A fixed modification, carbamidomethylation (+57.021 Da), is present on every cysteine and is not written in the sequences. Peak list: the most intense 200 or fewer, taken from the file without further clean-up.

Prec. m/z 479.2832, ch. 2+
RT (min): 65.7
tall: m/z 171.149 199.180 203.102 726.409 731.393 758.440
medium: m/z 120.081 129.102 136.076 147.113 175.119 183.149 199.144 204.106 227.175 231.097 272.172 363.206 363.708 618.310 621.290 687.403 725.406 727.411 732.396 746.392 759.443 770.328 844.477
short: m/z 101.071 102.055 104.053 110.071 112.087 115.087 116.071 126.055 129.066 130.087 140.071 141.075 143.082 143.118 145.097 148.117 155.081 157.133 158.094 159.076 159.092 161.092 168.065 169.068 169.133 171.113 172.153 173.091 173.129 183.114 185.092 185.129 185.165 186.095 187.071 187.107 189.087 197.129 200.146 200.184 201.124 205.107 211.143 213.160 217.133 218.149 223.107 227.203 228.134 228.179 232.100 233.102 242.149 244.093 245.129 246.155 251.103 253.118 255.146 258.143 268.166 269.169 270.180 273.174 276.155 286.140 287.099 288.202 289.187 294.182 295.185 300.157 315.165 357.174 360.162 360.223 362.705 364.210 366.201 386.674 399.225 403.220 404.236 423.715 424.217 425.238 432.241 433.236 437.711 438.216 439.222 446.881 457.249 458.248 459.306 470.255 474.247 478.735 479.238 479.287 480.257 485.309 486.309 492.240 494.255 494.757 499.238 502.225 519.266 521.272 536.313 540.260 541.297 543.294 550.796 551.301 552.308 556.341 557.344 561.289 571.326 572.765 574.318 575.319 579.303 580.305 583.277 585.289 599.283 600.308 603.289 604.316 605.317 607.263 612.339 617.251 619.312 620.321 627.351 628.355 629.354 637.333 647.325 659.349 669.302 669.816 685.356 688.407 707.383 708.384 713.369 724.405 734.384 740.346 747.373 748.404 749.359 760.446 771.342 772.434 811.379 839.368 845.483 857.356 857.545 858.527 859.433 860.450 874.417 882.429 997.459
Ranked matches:
1. LLLGEGVEK: confident
PTMs: none
Precursor mass error: -2.5 ppm
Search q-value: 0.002
Marked peaks: 102.06: immonium E, 129.10: y1-18, 130.09: y1-17, 147.11: y1, 148.12: y1+i, 199.18: a2, 200.18: a2+i, 227.18: b2, 228.18: b2+i, 244.09: int. GEG, 258.14: y2-18, 276.16: y2, 286.14: int. EGV, 300.16: int. LGE, 357.17: int. LGEG, 366.20: y7^2, 432.24: y4, 479.29: precursor^2, 561.29: y5, 618.31: y6, 619.31: y6+i, 731.39: y7, 732.40: y7+i, 844.48: y8, 845.48: y8+i
Probably co-isolated: VVALDVAAAK [z=2] - 199.14: b2, 218.15: y2, 270.18: b3, 289.19: y3, 360.22: y4, 574.32: y6, 687.40: y7, 758.44: y8

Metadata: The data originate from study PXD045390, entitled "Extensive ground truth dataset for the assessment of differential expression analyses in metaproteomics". The proteins were cleaved with trypsin. Tandem mass spectra were obtained on Orbitrap Exploris 480 by means of HCD fragmentation.